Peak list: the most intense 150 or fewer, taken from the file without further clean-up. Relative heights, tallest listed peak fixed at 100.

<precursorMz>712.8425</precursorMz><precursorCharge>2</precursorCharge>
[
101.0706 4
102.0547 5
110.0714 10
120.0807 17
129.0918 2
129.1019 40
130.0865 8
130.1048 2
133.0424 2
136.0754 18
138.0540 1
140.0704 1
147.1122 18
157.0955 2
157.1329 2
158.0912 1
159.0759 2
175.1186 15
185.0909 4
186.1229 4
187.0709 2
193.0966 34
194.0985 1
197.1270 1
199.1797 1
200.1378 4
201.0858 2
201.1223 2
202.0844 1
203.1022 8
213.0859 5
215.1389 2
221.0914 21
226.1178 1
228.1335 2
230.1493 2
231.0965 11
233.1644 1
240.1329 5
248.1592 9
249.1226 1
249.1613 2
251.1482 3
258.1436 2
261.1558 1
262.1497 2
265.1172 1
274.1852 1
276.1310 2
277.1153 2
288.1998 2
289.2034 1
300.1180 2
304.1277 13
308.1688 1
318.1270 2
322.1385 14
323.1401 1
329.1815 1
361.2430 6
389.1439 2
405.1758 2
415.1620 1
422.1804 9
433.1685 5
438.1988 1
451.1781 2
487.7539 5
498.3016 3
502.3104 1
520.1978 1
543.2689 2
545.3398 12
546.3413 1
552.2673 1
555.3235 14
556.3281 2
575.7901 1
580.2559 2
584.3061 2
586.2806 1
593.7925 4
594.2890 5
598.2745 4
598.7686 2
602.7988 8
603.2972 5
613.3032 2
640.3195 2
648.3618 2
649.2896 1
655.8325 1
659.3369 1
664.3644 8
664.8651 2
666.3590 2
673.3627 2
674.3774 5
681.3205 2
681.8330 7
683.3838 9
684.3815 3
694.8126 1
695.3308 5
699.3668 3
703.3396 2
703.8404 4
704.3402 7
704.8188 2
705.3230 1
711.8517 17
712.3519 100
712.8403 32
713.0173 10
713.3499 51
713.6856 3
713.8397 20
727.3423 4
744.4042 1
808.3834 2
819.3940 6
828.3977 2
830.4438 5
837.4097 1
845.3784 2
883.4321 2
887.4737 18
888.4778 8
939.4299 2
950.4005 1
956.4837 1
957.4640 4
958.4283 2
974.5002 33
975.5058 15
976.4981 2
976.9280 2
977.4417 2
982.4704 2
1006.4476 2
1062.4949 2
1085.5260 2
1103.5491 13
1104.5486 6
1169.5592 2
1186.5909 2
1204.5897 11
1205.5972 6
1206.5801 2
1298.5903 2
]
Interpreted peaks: Q immonium = 101.0706, E immonium = 102.0547, H immonium = 110.0714, F immonium = 120.0807, y1-H2O+ = 129.1019, y1-NH3+ = 130.0865, y1-H2O+ isotope = 130.1048, Y immonium = 136.0754, y1+ = 147.1122, a2+ = 193.0966, a2+ isotope = 194.0985, int(LT-H2O) = 197.1270, int(TE-CO) = 203.1022, int(TE-H2O) = 213.0859, int(LT) = 215.1389, b2+ = 221.0914, y2-H2O+ = 230.1493, int(TE) = 231.0965, y2+ = 248.1592, y2+ isotope = 249.1613, int(HL) = 251.1482, int(YT) = 265.1172, int(FQ) = 276.1310, int(TES-H2O) = 300.1180, b3-H2O+ = 304.1277, int(GHL) = 308.1688, int(TES) = 318.1270, b3+ = 322.1385, b3+ isotope = 323.1401, y3+ = 361.2430, b4-H2O+ = 433.1685, b4+ = 451.1781, y9++ = 487.7539, y4+ = 498.3016, b5-H2O+ = 520.1978, y10-H2O++ = 543.2689, y5+ = 555.3235, y5+ isotope = 556.3281, b11-H2O++ = 580.2559, y11-H2O++ = 593.7925, y11-NH3++ = 594.2890, y11++ = 602.7988, y11++ isotope = 603.2972, y6-NH3+ = 666.3590, y6+ = 683.3838, y6+ isotope = 684.3815, p-H2O++ = 703.8404, p-H2O++ isotope = 704.3402, p++ = 712.8403, y7+ = 830.4438, y8+ = 887.4737, y8+ isotope = 888.4778, y9-H2O+ = 956.4837, y9+ = 974.5002, y9+ isotope = 975.5058, y10-H2O+ = 1085.5260, y10+ = 1103.5491, y10+ isotope = 1104.5486, y11+ = 1204.5897, y11+ isotope = 1205.5972
Candidate: GYTESGFQGHLTK
Chance of being right: 99%
Lower-ranked matches: n/a
Modified residues: none | Molecular formula: C63H93N17O21 | Calculated mass: 1423.6732 Da | Mass error: -1.9 ppm | Bonds covered: 11 of 12 | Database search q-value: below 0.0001 | Neutral mass: 1423.670 Da | Stretches of unproven order: G1-Y2

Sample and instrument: The biological source of the sample is Nasonia vitripennis. Protease for the digest: trypsin. Acquisition was done on Q Exactive HF.